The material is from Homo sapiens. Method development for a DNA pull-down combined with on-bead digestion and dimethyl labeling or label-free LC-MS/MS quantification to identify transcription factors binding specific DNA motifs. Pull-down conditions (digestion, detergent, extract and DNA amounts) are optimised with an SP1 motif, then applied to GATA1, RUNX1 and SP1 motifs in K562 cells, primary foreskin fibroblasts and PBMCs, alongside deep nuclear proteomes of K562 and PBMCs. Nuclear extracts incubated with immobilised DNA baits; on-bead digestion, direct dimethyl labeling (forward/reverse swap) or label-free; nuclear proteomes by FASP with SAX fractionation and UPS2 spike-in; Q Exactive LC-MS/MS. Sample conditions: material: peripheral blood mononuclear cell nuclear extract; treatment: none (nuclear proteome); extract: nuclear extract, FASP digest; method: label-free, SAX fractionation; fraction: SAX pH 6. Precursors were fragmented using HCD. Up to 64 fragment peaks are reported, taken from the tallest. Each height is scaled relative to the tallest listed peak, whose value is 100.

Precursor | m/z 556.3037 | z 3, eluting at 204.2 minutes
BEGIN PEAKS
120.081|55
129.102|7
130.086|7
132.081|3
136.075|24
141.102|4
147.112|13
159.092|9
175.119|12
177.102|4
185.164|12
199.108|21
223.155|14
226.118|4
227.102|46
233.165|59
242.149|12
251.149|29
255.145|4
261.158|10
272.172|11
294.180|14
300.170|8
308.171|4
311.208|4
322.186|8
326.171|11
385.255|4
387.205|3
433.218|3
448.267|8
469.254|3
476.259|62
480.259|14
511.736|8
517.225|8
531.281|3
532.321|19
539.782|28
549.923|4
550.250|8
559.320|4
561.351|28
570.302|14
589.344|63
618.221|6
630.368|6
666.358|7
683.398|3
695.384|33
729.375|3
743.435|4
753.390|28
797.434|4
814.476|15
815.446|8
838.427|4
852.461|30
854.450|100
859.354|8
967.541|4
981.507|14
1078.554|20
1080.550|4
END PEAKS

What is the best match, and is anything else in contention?
HIGPAIPEVSSVWFK (prob. 0.99)

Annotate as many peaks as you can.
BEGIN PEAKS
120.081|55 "Imm-F"
129.102|7 "y1-18"
130.086|7 "y1-17"
132.081|3 "none"
136.075|24 "none"
141.102|4 "none"
147.112|13 "y1"
159.092|9 "Imm-W"
175.119|12 "none"
177.102|4 "none"
185.164|12 "none"
199.108|21 "internal PE-28"
223.155|14 "a2"
226.118|4 "internal GPA"
227.102|46 "internal PE"
233.165|59 "none"
242.149|12 "none"
251.149|29 "b2"
255.145|4 "none"
261.158|10 "none"
272.172|11 "none"
294.180|14 "y2"
300.170|8 "none"
308.171|4 "b3"
311.208|4 "none"
322.186|8 "none"
326.171|11 "internal PEV"
385.255|4 "none"
387.205|3 "none"
433.218|3 "none"
448.267|8 "a5"
469.254|3 "none"
476.259|62 "b5"
480.259|14 "y3"
511.736|8 "none"
517.225|8 "none"
531.281|3 "none"
532.321|19 "none"
539.782|28 "y9^2"
549.923|4 "none"
550.250|8 "none"
559.320|4 "none"
561.351|28 "a6"
570.302|14 "none"
589.344|63 "b6"
618.221|6 "none"
630.368|6 "none"
666.358|7 "y5"
683.398|3 "none"
695.384|33 "none"
729.375|3 "none"
743.435|4 "none"
753.390|28 "y6"
797.434|4 "b8-18"
814.476|15 "none"
815.446|8 "b8"
838.427|4 "none"
852.461|30 "y7"
854.450|100 "none"
859.354|8 "none"
967.541|4 "none"
981.507|14 "y8"
1078.554|20 "y9"
1080.550|4 "none"
END PEAKS

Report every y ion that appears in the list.
y1, y2, y3, y5, y6, y7, y8 and y9.

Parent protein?
Protein FAM91A1 (FAM91A1, Q658Y4), residues 521 to 535; number of other genes with the same peptide: 1.

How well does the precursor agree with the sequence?
Theoretical m/z 556.3032; mass error +0.8 ppm.